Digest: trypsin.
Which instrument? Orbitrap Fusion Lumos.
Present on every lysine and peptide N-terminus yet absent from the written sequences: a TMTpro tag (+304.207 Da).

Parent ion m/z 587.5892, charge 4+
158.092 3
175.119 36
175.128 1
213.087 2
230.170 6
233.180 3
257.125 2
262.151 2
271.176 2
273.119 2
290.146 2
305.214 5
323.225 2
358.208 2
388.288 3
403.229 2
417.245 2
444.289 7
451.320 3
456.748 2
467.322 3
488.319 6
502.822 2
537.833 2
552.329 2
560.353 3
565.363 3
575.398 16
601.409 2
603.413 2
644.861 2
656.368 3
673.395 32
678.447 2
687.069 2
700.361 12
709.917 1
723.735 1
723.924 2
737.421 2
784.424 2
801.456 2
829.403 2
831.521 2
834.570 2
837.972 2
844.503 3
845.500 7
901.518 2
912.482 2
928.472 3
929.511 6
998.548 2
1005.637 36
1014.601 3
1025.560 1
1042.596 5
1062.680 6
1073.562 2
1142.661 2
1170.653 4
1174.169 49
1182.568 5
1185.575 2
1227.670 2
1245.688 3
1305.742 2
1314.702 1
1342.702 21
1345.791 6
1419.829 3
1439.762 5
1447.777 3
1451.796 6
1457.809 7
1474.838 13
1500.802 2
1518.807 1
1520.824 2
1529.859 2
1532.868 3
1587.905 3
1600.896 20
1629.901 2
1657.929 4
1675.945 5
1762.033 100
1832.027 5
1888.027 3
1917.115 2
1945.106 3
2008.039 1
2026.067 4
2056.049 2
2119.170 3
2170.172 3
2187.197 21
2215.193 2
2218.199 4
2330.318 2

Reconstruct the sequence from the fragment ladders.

Precursor (4+) at m/z 587.5892: neutral mass 2346.328 Da.

y series (read from the C-terminus; start 19.018, water plus a proton):
y1 175.119: +156.101 = R
y2 290.146: +115.027 = D
y3 403.229: +113.083 = L/I
y? 1005.637: +602.408 = an unread stretch
y? 1305.742: +300.105 = a gap (could be H + Y, or N + W, in either order)
The whole peptide (MH+) lies 1041.59 above the last y ion, matching an unread stretch

b series, N-terminal end first, starting from the mass of a proton (1.007):
b? 673.395: +672.388 = an unread stretch
b? 801.456: +128.061 = Q
b? 929.511: +128.055 = Q
b? 1042.596: +113.085 = L/I
b? 1170.653: +128.057 = Q
b? 1227.670: +57.017 = G
b? 1342.702: +115.032 = D
b? 1832.027: +489.325 = a gap (could be G + K(+304.21), in either order)
b? 1945.106: +113.079 = L/I
From the last b ion up to MH+ less water: 384.22 = an unread stretch

From these steps alone: [672.388]QQLQGD[489.325]LLDR. Each L may be isoleucine.

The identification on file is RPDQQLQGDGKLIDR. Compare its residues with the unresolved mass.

(tmtpro)-RPD weighs 672.388, for the gap of 672.388.
GK(tmtpro) weighs 489.324, for the gap of 489.325.
Whole peptide: calculated 2346.326 Da, measured 2346.328.

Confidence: 0.99
Assignments: 158.092 [y1-NH3], 175.119 [y1], 271.176 [b2-NH3^2], 273.119 [y2-NH3], 290.146 [y2], 305.214 [intact tag], 403.229 [y3], 456.748 [b5-NH3^2], 603.413 [int GKL], 644.861 [y9-NH3^2], 656.368 [b3-NH3], 673.395 [b3], 700.361 [b10^2], 709.917 [y10^2], 784.424 [b4-NH3], 801.456 [b4], 837.972 [y12^2], 901.518 [a5], 912.482 [b5-NH3], 929.511 [b5], 1005.637 [y6], 1014.601 [a6], 1025.560 [b6-NH3], 1042.596 [b6], 1142.661 [a7], 1170.653 [b7], 1174.169 [parent^2], 1227.670 [b8], 1305.742 [y9], 1314.702 [a9], 1342.702 [b9], 1529.859 [y11-NH3], 1657.929 [y12-NH3], 1832.027 [b11], 1917.115 [a12], 1945.106 [b12]